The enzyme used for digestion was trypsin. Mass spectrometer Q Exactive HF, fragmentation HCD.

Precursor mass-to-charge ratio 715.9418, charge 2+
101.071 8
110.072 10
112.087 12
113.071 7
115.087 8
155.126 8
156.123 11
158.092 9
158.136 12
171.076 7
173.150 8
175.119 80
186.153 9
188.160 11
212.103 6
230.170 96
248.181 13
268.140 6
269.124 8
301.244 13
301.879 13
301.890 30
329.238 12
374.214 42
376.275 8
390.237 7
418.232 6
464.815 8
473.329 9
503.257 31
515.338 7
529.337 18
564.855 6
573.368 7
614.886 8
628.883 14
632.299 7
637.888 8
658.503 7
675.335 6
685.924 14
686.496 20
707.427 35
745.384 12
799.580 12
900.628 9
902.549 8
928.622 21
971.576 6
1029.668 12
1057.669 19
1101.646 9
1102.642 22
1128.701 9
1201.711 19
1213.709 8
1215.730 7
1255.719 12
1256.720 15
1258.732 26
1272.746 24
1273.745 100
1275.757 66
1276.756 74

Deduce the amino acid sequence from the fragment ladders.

At charge 2+, a precursor m/z of 715.9418 gives a neutral mass of 1429.869 Da.

y series read C-terminus first; origin at water plus a proton (19.018):
y1 175.119: +156.101 = R
y3 374.214: +199.095 = a gap that could be A + Q
y4 503.257: +129.043 = E
y5 632.299: +129.042 = E
y6 745.384: +113.085 = L/I
y7 1102.642: +357.258 = K(+229.16)
Remainder from the last y ion to MH+: 328.23 = V with the terminal +229.16

b-ion ladder, read starting at the N-terminus, from a single proton (1.007):
b1 329.238: +328.231 = V with the terminal +229.16
b2 686.496: +357.258 = K(+229.16)
b3 799.580: +113.084 = L/I
b4 928.622: +129.042 = E
b5 1057.669: +129.047 = E
b6 1128.701: +71.032 = A
Spacing between the final b ion and MH+ minus water: 284.16 = a gap that could be Q + R

Across the two ladders, b 1128.701 to the complement of y 175.119: 128.06 = Q

Assigned peptide [+229.1629]-VK[+229.1629]LEEAQR, theoretical mass 1429.866 Da. Caveat: nothing in these steps tells L from I.

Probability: 99%
Labelled peaks: immonium Q = 101.071, immonium R-NH3 = 112.087, y1-NH3 = 158.092, y1 = 175.119, intact tag = 230.170, a1 = 301.244, b1 = 329.238, y3 = 374.214, b4(2+) = 464.815, y4 = 503.257, b5(2+) = 529.337, b6(2+) = 564.855, b7(2+) = 628.883, y5 = 632.299, a2 = 658.503, b2 = 686.496, prec-NH3(2+) = 707.427, y6 = 745.384, b3 = 799.580, a4 = 900.628, b4 = 928.622, a5 = 1029.668, b5 = 1057.669, y7 = 1102.642, b6 = 1128.701